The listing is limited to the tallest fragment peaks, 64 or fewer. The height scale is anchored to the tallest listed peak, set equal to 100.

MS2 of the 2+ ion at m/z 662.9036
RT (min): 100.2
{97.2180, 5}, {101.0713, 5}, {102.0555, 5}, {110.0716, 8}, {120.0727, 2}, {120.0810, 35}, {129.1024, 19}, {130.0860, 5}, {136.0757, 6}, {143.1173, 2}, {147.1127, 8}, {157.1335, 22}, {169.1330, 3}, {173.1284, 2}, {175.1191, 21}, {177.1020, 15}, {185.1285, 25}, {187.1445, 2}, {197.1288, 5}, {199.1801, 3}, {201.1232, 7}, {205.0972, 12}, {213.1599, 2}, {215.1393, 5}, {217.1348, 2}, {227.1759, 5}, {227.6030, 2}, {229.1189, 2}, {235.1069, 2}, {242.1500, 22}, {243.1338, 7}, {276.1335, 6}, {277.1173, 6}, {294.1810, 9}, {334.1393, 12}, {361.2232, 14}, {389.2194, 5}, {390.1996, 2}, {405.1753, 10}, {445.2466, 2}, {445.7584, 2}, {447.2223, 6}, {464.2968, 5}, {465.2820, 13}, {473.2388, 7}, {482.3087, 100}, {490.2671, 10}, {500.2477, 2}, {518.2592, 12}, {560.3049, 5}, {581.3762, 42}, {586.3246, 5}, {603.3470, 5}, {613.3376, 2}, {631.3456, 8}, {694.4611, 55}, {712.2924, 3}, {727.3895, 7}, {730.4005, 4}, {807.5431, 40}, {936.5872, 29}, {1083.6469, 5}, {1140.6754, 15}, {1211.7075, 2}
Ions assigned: 175.12 = y1 | 482.31 = y4 | 581.38 = y5 | 694.46 = y6 | 807.54 = y7 | 936.59 = y8 | 1083.65 = y9 | 1140.68 = y10 | 1211.71 = y11 | 185.13 = b2 | 242.15 = b3 | 389.22 = b4 | 518.26 = b5 | 631.35 = b6 | 464.30 = y4-H2O | 465.28 = y4-NH3 | 500.25 = b5-H2O | 613.34 = b6-H2O | 157.13 = a2 | 361.22 = a4 | 490.27 = a5 | 603.35 = a6 | 169.13 = int. VP-CO | 177.10 = int. GF-CO | 197.13 = int. VP | 199.18 = int. IL-CO | 205.10 = int. GF | 213.16 = int. LV | 215.14 = int. EI-CO | 227.18 = int. IL | 243.13 = int. EI | 276.13 = int. AGF | 277.12 = int. FE | 294.18 = int. VPP | 334.14 = int. GFE | 390.20 = int. FEI | 405.18 = int. AGFE | 447.22 = int. GFEI | 102.06 = immonium E | 120.08 = immonium F
Assignment: LAGFEILVPPLR
How sure: 99%
Close rivals: nothing close
Modifications: none
Error: +0.9 ppm
Explained intensity: 84%
Organism: Myxococcus xanthus
Neutral mass: 1323.793 Da

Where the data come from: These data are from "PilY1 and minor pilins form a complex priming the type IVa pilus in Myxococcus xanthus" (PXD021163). The sample is from Myxococcus xanthus DK 1622. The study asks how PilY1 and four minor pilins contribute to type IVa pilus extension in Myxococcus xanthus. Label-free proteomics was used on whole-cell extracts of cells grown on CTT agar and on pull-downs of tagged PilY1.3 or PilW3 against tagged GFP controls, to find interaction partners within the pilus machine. Sample conditions: strain: DK1622 derivative. Protein digestion was performed with trypsin. The mass spectrometer used for acquisition was Q Exactive.